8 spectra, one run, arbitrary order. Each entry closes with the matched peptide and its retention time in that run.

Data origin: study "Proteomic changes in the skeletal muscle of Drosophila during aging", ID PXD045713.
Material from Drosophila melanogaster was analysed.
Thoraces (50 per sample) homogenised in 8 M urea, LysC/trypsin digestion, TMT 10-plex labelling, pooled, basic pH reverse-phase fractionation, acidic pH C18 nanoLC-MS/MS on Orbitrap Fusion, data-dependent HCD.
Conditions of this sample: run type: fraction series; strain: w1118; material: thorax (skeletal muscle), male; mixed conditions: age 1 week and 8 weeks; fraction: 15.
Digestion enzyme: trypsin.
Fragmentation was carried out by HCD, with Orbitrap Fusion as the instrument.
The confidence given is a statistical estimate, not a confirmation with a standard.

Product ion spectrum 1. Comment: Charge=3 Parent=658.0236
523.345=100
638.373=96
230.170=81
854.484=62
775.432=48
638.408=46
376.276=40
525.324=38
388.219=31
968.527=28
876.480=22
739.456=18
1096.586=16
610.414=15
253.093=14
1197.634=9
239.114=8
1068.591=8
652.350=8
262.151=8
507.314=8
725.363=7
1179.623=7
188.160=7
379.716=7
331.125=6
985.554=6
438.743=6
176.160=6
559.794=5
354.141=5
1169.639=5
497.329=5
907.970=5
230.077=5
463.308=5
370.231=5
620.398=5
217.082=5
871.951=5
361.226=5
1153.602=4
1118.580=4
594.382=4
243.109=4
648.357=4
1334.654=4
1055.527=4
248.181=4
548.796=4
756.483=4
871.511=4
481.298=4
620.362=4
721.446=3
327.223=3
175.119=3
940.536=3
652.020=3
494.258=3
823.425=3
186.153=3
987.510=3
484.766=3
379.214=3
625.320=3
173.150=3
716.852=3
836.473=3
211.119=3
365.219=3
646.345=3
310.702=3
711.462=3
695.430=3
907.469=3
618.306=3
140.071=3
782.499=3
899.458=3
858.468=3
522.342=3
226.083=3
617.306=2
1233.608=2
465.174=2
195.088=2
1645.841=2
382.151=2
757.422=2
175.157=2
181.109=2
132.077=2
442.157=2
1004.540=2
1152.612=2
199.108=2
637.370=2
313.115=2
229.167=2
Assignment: (tmt)-PPTITDNQTHDFK(tmt) (99%)
Labelled peaks:
199.11,int(PT)
211.12,int(TH-CO)
217.08,int(TD)
230.08,int(DN)
230.17,whole tag
239.11,int(TH)
243.11,int(NQ)
253.09,int(HD)
313.12,int(TDN-H2O)
327.22,b1+
331.13,int(TDN)
354.14,int(THD)
376.28,y1+
379.21,y4-H2O++
388.22,y4++
438.74,y5++
494.26,y6-NH3++
497.33,a3+
507.31,b3-H2O+
523.35,y2+
525.32,b3+
559.79,y7++
610.41,a4+
617.31,y8++
620.36,y3-H2O+
620.40,b4-H2O+
638.37,y3+
638.41,b4+
652.02,p-H2O+++
652.35,p-NH3+++
711.46,a5+
716.85,b11-NH3++
721.45,b5-H2O+
725.36,b11++
739.46,b5+
757.42,y4-H2O+
775.43,y4+
823.43,y12++
836.47,b6-H2O+
854.48,b6+
858.47,y5-H2O+
876.48,y5+
940.54,a7+
968.53,b7+
987.51,y6-NH3+
1004.54,y6+
1068.59,a8+
1096.59,b8+
1118.58,y7+
1169.64,a9+
1179.62,b9-H2O+
1197.63,b9+
1233.61,y8+
1334.65,y9+
1645.84,y12+
Eluted at 44.5 min

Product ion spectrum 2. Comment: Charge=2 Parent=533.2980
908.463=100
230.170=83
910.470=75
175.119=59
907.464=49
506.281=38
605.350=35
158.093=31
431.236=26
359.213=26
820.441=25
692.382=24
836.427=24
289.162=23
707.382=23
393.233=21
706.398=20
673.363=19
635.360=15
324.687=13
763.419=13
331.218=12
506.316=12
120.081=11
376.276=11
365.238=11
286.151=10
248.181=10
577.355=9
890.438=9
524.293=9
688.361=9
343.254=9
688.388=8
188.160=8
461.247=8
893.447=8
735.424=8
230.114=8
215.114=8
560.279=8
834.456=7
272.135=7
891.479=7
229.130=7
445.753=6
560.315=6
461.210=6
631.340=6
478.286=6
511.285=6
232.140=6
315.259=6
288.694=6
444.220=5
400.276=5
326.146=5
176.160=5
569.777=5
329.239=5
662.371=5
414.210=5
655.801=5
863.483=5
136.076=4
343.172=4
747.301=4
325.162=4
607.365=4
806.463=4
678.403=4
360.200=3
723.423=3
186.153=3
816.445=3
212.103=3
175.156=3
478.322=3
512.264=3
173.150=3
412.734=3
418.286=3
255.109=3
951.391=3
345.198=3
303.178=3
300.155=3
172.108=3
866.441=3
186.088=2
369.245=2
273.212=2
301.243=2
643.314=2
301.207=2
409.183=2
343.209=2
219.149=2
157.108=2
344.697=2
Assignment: (tmt)-YLEGAGAR (99%)
Labelled peaks:
136.08,immonium Y
157.11,y1-H2O+
158.09,y1-NH3+
175.12,y1+
186.09,int(GAG)
229.13,y2-NH3+
230.17,whole tag
286.15,y3-NH3+
300.16,int(LEG)
303.18,y3+
365.24,a1+
393.23,b1+
414.21,y5-NH3+
431.24,y5+
478.32,a2+
506.32,b2+
524.29,p-H2O++
560.28,y6+
607.37,a3+
635.36,b3+
673.36,y7+
692.38,b4+
735.42,a5+
763.42,b5+
820.44,b6+
863.48,a7+
891.48,b7+
Eluted at 32.6 min

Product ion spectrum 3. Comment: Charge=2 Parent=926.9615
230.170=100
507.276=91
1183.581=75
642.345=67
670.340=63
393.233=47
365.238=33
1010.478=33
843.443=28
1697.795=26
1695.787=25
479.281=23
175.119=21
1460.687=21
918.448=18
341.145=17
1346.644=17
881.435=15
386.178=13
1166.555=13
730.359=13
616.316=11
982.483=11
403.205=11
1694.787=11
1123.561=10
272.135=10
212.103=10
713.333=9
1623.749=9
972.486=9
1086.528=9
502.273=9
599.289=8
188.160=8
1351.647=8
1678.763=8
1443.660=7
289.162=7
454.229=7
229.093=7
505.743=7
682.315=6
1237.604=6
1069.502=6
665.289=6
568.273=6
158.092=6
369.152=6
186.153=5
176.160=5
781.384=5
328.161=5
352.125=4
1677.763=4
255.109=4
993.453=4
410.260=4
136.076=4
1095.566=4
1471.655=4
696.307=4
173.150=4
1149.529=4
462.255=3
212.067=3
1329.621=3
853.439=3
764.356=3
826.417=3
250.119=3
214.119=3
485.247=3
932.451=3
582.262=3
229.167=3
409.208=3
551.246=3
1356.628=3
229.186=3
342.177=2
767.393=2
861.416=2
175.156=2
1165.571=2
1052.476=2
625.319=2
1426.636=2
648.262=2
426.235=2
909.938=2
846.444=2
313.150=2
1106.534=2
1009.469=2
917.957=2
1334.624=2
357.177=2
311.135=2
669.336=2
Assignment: (tmt)-YNYPNELNNVNNR (99%)
Labelled peaks:
136.08,immonium Y
158.09,y1-NH3+
175.12,y1+
212.10,int(PN)
214.12,int(NV)
229.09,int(NN)
230.17,whole tag
272.14,y2-NH3+
289.16,y2+
328.16,int(NNV)
341.15,int(PNE)
342.18,int(LNN)
357.18,int(NEL)
365.24,a1+
386.18,y3-NH3+
393.23,b1+
403.21,y3+
454.23,int(PNEL)
479.28,a2+
485.25,y4-NH3+
502.27,y4+
507.28,b2+
568.27,int(PNELN)
599.29,y5-NH3+
616.32,y5+
642.35,a3+
670.34,b3+
682.32,int(PNELNN)
713.33,y6-NH3+
730.36,y6+
767.39,b4+
826.42,y7-NH3+
843.44,y7+
853.44,a5+
881.44,b5+
917.96,p-H2O++
918.45,p-NH3++
972.49,y8+
982.48,a6+
993.45,b6-NH3+
1010.48,b6+
1069.50,y9-NH3+
1086.53,y9+
1095.57,a7+
1106.53,b7-NH3+
1123.56,b7+
1165.57,y10-H2O+
1166.56,y10-NH3+
1183.58,y10+
1237.60,b8+
1329.62,y11-NH3+
1334.62,b9-NH3+
1346.64,y11+
1351.65,b9+
1443.66,y12-NH3+
1460.69,y12+
Eluted at 40.4 min

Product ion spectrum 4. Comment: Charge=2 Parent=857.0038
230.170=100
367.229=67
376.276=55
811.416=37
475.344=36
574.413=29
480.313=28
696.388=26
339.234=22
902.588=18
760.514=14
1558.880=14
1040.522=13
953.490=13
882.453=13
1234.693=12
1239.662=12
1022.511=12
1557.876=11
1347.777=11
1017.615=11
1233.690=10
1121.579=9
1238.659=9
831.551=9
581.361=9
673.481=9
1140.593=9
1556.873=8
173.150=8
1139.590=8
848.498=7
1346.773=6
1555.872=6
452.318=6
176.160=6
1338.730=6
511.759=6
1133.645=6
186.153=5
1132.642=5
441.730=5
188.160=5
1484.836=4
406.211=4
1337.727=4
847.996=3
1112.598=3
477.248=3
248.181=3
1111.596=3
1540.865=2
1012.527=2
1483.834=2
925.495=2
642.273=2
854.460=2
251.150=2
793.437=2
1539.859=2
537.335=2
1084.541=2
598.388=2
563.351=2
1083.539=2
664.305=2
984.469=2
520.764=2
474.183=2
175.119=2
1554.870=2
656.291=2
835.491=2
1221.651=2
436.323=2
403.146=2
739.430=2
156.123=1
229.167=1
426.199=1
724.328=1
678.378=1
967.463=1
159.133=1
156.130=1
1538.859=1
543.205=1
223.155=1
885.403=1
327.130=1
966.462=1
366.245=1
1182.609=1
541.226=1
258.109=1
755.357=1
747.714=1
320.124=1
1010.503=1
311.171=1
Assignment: (tmt)-HLTDDAASVVVK(tmt) (99%)
Labelled peaks:
230.17,whole tag
258.11,int(DAA)
339.23,a1+
367.23,b1+
376.28,y1+
403.15,int(TDDA)
441.73,b6++
452.32,a2+
475.34,y2+
477.25,b7++
480.31,b2+
511.76,b8-H2O++
520.76,b8++
563.35,b3-H2O+
574.41,y3+
581.36,b3+
673.48,y4+
678.38,b4-H2O+
696.39,b4+
760.51,y5+
811.42,b5+
831.55,y6+
848.00,p-H2O++
854.46,a6+
882.45,b6+
902.59,y7+
925.50,a7+
953.49,b7+
1012.53,a8+
1017.62,y8+
1022.51,b8-H2O+
1040.52,b8+
1111.60,a9+
1112.60,a9+ M+1
1121.58,b9-H2O+
1132.64,y9+
1133.65,y9+ M+1
1139.59,b9+
1140.59,b9+ M+1
1233.69,y10+
1234.69,y10+ M+1
1238.66,b10+
1239.66,b10+ M+1
1337.73,b11+
1338.73,b11+ M+1
1346.77,y11+
Eluted at 48.4 min

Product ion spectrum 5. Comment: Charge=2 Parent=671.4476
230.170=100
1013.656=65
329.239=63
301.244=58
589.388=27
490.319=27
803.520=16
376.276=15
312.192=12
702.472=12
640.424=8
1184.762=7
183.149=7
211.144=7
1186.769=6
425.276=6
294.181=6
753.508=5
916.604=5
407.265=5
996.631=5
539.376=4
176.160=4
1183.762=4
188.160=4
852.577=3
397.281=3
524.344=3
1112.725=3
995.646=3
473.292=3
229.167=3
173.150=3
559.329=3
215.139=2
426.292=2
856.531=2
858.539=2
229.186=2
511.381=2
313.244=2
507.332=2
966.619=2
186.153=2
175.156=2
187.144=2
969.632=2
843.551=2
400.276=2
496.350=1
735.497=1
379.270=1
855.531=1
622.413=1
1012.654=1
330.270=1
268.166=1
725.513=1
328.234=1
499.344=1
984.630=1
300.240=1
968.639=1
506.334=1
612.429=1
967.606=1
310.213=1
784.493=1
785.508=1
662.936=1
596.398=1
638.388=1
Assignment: (tmt)-VPLTIVNK(tmt) (99%)
Labelled peaks:
183.15,int(PL-CO)
187.14,int(LT-CO)
211.14,int(PL)
215.14,int(LT)
230.17,whole tag
294.18,int(PLT-H2O)
301.24,a1+
312.19,int(PLT)
329.24,b1+
376.28,y1+
425.28,int(PLTI)
426.29,b2+
473.29,y2-NH3+
490.32,y2+
507.33,y7++
511.38,a3+
524.34,int(PLTIV)
539.38,b3+
589.39,y3+
612.43,a4+
622.41,b4-H2O+
638.39,int(PLTIVN)
640.42,b4+
662.94,p-NH3++
702.47,y4+
725.51,a5+
735.50,b5-H2O+
753.51,b5+
785.51,y5-H2O+
803.52,y5+
852.58,b6+
916.60,y6+
966.62,b7+
995.65,y7-H2O+
996.63,y7-NH3+
1013.66,y7+
Eluted at 76.4 min

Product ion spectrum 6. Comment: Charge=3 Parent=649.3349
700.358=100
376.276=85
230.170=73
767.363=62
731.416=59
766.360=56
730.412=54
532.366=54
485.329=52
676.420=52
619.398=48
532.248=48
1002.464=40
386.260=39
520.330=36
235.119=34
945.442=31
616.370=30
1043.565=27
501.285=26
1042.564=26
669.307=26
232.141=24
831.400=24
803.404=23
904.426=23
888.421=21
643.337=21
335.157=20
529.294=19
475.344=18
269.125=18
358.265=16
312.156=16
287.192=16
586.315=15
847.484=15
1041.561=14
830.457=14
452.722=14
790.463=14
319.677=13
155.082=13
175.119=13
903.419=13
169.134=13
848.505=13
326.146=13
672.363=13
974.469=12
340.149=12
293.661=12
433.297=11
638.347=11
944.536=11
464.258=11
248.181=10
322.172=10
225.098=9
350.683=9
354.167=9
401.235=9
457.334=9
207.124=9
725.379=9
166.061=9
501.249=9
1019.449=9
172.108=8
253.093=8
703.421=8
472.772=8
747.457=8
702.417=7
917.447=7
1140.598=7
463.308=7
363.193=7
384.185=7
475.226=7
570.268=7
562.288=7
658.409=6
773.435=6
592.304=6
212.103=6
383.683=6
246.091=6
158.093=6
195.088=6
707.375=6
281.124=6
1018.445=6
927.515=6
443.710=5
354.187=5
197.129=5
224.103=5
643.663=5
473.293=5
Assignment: (tmt)-GGGQGGGMGGGPGNGSGVK(tmt) (99%)
Labelled peaks:
212.10,int(GGP)
230.17,whole tag
246.09,int(GGM)
269.13,int(PGN)
287.19,b1+
326.15,int(GPGN)
358.27,y1-H2O+
376.28,y1+
401.24,b3+
457.33,y2-H2O+
464.26,y8-NH3++
472.77,y8++
475.34,y2+
501.29,y9++
529.29,b4+
532.37,y3+
586.32,b5+
619.40,y4+
643.34,b6+
643.66,p-NH3+++
658.41,y5-H2O+
672.36,a7+
676.42,y5+
700.36,b7+
773.44,y6-NH3+
790.46,y6+
803.40,a8+
830.46,y7-NH3+
831.40,b8+
847.48,y7+
888.42,b9+
917.45,a10+
927.52,y8-NH3+
944.54,y8+
945.44,b10+
974.47,a11+
1002.46,b11+
1041.56,y10-NH3+
Eluted at 30.4 min

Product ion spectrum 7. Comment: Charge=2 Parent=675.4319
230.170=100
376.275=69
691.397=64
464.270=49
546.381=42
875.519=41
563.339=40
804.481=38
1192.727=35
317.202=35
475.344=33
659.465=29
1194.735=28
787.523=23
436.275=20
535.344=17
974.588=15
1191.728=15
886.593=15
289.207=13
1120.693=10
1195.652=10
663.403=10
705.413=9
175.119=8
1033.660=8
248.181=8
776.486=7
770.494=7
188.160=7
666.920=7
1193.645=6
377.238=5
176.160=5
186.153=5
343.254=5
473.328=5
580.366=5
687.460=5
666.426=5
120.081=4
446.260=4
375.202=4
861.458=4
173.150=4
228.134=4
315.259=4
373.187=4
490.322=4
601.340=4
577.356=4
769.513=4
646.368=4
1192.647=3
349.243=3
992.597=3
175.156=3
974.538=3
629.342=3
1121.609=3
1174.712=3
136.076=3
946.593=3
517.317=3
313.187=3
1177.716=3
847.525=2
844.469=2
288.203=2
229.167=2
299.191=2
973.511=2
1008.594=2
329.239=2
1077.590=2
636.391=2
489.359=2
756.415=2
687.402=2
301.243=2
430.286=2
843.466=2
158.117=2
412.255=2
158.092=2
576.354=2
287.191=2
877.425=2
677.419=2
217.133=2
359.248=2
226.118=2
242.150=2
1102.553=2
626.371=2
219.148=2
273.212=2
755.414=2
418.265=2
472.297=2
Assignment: (tmt)-SFVQLAVK(tmt) (99%)
Labelled peaks:
120.08,immonium F
228.13,int(VQ)
230.17,whole tag
242.15,int(QL)
289.21,a1+
313.19,int(QLA)
317.20,b1+
359.25,y1-NH3+
375.20,int(FVQ)
376.28,y1+
412.26,int(VQLA)
436.28,a2+
446.26,b2-H2O+
464.27,b2+
475.34,y2+
535.34,a3+
546.38,y3+
563.34,b3+
659.47,y4+
663.40,a4+
666.43,p-H2O++
666.92,p-NH3++
691.40,b4+
770.49,y5-NH3+
776.49,a5+
787.52,y5+
804.48,b5+
847.53,a6+
875.52,b6+
886.59,y6+
946.59,a7+
974.59,b7+
1033.66,y7+
Eluted at 76.0 min

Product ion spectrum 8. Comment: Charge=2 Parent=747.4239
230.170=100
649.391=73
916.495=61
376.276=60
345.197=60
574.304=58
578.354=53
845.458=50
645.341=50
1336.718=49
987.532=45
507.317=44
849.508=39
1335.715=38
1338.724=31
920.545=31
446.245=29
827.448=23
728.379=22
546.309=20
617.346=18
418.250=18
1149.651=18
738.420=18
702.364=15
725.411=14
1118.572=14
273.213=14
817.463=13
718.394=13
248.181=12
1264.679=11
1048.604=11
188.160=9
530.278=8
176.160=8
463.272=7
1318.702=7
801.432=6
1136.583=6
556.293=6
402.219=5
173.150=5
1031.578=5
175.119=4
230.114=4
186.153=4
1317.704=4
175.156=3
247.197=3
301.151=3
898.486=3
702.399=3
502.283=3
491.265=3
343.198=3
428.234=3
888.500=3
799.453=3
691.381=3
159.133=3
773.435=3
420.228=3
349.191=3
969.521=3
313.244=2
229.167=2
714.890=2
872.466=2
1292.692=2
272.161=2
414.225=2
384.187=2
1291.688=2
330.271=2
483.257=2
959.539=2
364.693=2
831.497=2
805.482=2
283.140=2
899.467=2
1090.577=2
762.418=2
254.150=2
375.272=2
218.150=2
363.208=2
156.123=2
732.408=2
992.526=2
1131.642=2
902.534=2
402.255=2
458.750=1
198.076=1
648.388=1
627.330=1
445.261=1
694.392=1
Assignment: (tmt)-DTQATVAAMK(tmt) (99%)
Labelled peaks:
230.11,int(TQ)
230.17,whole tag
254.15,int(ATV-H2O)
272.16,int(ATV)
283.14,int(TQA-H2O)
301.15,int(TQA)
343.20,int(ATVA)
345.20,b1+
376.28,y1+
418.25,a2+
428.23,b2-H2O+
446.25,b2+
507.32,y2+
546.31,a3+
556.29,b3-H2O+
574.30,b3+
578.35,y3+
617.35,a4+
627.33,b4-H2O+
645.34,b4+
649.39,y4+
728.38,b5-H2O+
738.42,p-H2O++
817.46,a6+
827.45,b6-H2O+
831.50,y6-H2O+
845.46,b6+
849.51,y6+
888.50,a7+
898.49,b7-H2O+
899.47,b7-NH3+
902.53,y7-H2O+
916.50,b7+
920.55,y7+
959.54,a8+
969.52,b8-H2O+
987.53,b8+
1031.58,y8-NH3+
1048.60,y8+
1090.58,a9+
1118.57,b9+
1131.64,y9-H2O+
1149.65,y9+
Eluted at 41.9 min